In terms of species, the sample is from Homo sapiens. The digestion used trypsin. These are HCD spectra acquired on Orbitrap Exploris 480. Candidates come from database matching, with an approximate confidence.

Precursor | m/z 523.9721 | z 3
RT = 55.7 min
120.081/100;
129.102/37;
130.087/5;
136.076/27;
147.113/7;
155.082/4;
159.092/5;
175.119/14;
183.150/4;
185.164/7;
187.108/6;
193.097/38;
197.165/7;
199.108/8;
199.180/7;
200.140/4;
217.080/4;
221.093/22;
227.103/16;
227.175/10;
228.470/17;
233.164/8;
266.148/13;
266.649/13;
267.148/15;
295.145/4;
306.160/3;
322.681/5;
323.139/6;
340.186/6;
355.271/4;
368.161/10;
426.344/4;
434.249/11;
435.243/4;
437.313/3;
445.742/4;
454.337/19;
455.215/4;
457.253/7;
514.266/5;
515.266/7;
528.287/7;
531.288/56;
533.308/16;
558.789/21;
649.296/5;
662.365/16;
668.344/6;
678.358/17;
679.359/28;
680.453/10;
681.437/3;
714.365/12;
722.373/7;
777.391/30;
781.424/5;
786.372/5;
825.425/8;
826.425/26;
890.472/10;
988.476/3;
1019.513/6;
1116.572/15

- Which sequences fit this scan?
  {"KLLVPEIDEVMRK": "99%"}

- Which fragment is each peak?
  147.113 y(1), 434.249 y(3), 662.365 y(5), 777.391 y(6), 890.472 y(7), 445.742 y(7)^2, 1019.513 y(8), 1116.572 y(9), 558.789 y(9)^2, 355.271 b(3), 454.337 b(4), 129.102 y(1)-H2O, 130.087 y(1)-NH3, 322.681 y(5)-H2O^2, 437.313 b(4)-NH3, 426.344 a(4)
Further peaks fit a co-eluting peptide: GYFFPTSAR, 2+, precursor 523.26. Ions: 175.119 y(1), 221.093 b(2), 368.161 b(3), 531.288 y(5), 678.358 y(6), 825.425 y(7)